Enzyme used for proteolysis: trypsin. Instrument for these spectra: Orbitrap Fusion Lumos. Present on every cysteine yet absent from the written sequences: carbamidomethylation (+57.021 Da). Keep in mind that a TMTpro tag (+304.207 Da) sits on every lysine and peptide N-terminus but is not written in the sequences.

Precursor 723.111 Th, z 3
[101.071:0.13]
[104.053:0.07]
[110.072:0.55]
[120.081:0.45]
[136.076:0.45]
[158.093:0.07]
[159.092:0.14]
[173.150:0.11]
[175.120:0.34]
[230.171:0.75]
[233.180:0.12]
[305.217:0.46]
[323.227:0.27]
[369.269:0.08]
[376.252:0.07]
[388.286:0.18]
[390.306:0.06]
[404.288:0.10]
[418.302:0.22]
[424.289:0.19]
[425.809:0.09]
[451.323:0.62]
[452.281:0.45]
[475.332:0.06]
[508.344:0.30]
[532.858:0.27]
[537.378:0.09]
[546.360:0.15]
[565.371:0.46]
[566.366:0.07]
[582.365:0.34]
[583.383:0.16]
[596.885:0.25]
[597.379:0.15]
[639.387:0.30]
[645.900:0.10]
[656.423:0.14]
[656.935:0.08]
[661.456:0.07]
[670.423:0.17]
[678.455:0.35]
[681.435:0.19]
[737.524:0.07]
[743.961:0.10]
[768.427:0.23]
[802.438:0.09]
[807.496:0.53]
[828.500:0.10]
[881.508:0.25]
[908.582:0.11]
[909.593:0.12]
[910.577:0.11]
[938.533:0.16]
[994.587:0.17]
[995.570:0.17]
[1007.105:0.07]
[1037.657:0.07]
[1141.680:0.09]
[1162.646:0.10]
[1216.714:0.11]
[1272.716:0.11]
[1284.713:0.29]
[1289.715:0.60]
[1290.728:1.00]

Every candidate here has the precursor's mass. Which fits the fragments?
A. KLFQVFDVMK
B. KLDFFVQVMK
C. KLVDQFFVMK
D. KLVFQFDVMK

Selected: C, KLVDQFFVMK. Per candidate, the matched b and y ions number 7 for A, 7 for B, 11 for C and 8 for D.

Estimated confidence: near certain
Identified fragments: y1 at 451.323, y2 at 582.365, y3 at 681.435, y4 at 828.500, b1 at 737.524, b1++ at 369.269, b2++ at 425.809, b4++ at 532.858, b5++ at 596.885, b6++ at 670.423, b7++ at 743.961, imm Q at 101.071, imm M at 104.053, imm F at 120.081, intact tag at 305.217
Further peaks fit a co-eluting peptide: FLLEMGK, 2+, precursor 723.44. Ions: y2 at 508.344, b2 at 565.371, y3 at 639.387, b3 at 678.455, y4 at 768.427, b4 at 807.496, b6 at 995.570